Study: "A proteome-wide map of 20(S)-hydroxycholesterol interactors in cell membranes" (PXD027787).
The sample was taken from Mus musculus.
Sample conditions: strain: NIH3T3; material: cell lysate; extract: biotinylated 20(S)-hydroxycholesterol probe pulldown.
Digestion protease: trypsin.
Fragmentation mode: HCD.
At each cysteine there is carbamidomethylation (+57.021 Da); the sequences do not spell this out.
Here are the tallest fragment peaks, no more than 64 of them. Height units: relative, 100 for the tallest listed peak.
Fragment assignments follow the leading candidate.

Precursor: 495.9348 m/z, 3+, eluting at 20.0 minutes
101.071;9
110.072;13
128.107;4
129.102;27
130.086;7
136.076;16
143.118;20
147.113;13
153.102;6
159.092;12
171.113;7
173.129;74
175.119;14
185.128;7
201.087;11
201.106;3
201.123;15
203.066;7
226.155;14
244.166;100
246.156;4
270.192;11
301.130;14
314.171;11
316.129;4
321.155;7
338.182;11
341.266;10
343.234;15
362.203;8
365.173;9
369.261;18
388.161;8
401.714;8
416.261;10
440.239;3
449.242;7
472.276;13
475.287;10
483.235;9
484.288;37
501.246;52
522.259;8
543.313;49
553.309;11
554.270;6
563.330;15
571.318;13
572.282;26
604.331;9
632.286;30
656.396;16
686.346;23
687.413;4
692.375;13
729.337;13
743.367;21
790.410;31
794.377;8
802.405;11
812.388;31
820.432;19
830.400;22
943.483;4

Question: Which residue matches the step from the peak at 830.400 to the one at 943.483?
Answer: Gap: 113.083 | Match: leucine or isoleucine (L/I) | Residue mass: 113.084

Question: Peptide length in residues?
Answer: Residues: 14.

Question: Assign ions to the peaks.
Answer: 244.166 y2 | 173.129 SL-28 internal | 543.313 y5 | 484.288 b4 | 812.388 b8-18 | 129.102 y1-18 | 572.282 b11^2 | 686.346 b6 | 830.400 b8 | 743.367 b7 | 369.261 b3 | 656.396 y6 | 343.234 y3 | 201.123 SL internal | 226.155 y2-18 | 147.113 y1 | 571.318 b5 | 472.276 y4 | 802.405 a8 | 201.087 AE internal | 314.171 LAE internal | 270.192 b2 | 553.309 b5-18 | 341.266 a3 | 185.128 LA internal | 203.066 DS internal | 130.086 y1-17 | 449.242 y9-18^2 | 943.483 b9

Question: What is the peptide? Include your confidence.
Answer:
* RLVDSDGSLAEVPK (confident, 99%)

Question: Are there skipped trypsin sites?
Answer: No cut occurred after R1, so the count is 1.

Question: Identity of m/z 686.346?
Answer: The peak at m/z 686.346 belongs to b6, i.e. the first 6 residues (RLVDSD), charge 1+.

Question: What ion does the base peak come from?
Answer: m/z 244.166 represents y2, namely the last 2 residues (PK), charge 1+.

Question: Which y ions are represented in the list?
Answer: y1, y2, y3, y4, y5 and y6.